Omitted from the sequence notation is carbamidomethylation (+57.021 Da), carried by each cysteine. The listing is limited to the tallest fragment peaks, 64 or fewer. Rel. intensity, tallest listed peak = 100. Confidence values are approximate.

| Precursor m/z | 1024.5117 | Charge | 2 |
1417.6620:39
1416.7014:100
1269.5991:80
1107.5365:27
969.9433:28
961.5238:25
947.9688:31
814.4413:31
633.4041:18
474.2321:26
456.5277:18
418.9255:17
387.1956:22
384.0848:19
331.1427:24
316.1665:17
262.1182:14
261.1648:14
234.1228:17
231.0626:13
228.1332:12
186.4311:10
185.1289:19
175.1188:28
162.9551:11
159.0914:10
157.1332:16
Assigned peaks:
* 175.1188 = y1 +R
* 387.1956 = y3 +PD
* 474.2321 = y4 +S
* 814.4413 = y7 +ILN
* 1269.5991 = y10 +YYE
* 1416.7014 = y11 +F
* 185.1289 = b2 +AL
* 157.1332 = a2
* 228.1332 = internal-LN
* 234.1228 = internal-NF-CO
* 262.1182 = internal-NF
Potential peptides:
* ALNFSVFYYEILNSPDR - 90%
PTMs: none
Theoretical neutral mass: 2047.0051 Da
Error: +1.8 ppm
Matched intensity: 53%
Bond coverage: 7 of 16
Neutral mass: 2047.009 Da
Cleavage: one end was not made by the enzyme

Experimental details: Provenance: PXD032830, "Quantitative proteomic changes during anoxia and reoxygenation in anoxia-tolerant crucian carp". Sample details: organism: Carassius carassius. The digestion used trypsin. Source instrument: Q Exactive.